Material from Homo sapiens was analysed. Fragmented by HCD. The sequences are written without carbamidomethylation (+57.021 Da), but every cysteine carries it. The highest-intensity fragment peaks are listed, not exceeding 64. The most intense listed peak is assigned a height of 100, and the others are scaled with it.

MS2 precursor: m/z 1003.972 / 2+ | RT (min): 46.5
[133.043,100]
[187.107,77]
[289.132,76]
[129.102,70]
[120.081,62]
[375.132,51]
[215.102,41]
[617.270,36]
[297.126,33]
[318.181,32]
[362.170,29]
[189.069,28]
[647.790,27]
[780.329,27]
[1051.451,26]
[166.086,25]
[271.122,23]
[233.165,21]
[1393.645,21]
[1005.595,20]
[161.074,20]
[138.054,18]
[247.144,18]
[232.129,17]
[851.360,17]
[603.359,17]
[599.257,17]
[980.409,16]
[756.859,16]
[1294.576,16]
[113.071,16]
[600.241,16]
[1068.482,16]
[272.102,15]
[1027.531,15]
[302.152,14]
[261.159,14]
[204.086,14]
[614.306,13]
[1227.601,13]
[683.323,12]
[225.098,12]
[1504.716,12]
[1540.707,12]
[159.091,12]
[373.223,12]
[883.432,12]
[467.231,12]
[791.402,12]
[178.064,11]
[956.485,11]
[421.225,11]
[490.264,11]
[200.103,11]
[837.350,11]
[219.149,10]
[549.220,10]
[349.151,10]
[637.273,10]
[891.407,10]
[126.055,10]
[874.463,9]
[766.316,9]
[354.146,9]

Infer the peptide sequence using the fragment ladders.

Precursor m/z = 1003.972, charge = 2+, neutral mass = 2005.929 Da.

The y series is read from the C-terminus and starts from water plus a proton (19.018):
y1 166.086: +147.068 = F
y2 297.126: +131.040 = M
y3 354.146: +57.020 = G
y4 467.231: +113.085 = L/I
y5 614.306: +147.075 = F
y? 956.485: +342.179 = tentatively R + W, order unknown
y? 1027.531: +71.046 = A
y? 1227.601: +200.070 = tentatively A + E, order unknown
y? 1504.716: +277.115 = tentatively N + Y, order unknown
Subtract the last y ion from the whole peptide (MH+): 502.22 = a gap of unknown composition

Beginning at a proton (1.007), read the b ions from the N-terminus:
b2 215.102: +214.095 = tentatively D + V, order unknown
b3 375.132: +160.030 = C(+57.02)
b5 617.270: +242.138 = tentatively E + L/I, or K + N, order unknown
b6 780.329: +163.059 = Y
b7 851.360: +71.031 = A
b8 980.409: +129.049 = E
b9 1051.451: +71.042 = A
b11 1294.576: +243.125 = tentatively D + K, or R + S, order unknown
b12 1393.645: +99.069 = V
b13 1540.707: +147.062 = F

Joining the ladders at b 375.132 and y 1504.716: 128.10 = K
Joining the ladders at b 617.270 and y 1504.716: 114.04 = N

These steps get as far as [214.095 Da]CKNYAEA[243.125 Da]VFLGMF, leaving the gaps open. Leu and Ile weigh the same, so both are written L.

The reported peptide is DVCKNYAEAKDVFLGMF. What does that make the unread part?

Gap 214.095 -> DV (214.095)
Gap 243.125 -> KD (243.122)
Calculated mass 2005.928 Da; observed 2005.929 Da.

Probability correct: 0.99
Peak assignments: 120.081 -> F immonium | 133.043 -> C(cam) immonium | 161.074 -> internal GM-CO | 166.086 -> y1 | 187.107 -> a2 | 189.069 -> internal GM | 215.102 -> b2 | 219.149 -> internal VF-CO | 233.165 -> internal FL-CO | 247.144 -> internal VF | 261.159 -> internal FL | 289.132 -> internal CK | 297.126 -> y2 | 302.152 -> internal LGM | 318.181 -> internal FLG | 349.151 -> internal NYA | 354.146 -> y3 | 362.170 -> internal DVF | 375.132 -> b3 | 467.231 -> y4 | 490.264 -> internal KDVF | 599.257 -> b5-H2O | 600.241 -> b5-NH3 | 614.306 -> y5 | 617.270 -> b5 | 647.790 -> b11^2+ | 780.329 -> b6 | 851.360 -> b7 | 956.485 -> y8 | 980.409 -> b8 | 1027.531 -> y9 | 1051.451 -> b9 | 1227.601 -> y11 | 1294.576 -> b11 | 1393.645 -> b12 | 1504.716 -> y13 | 1540.707 -> b13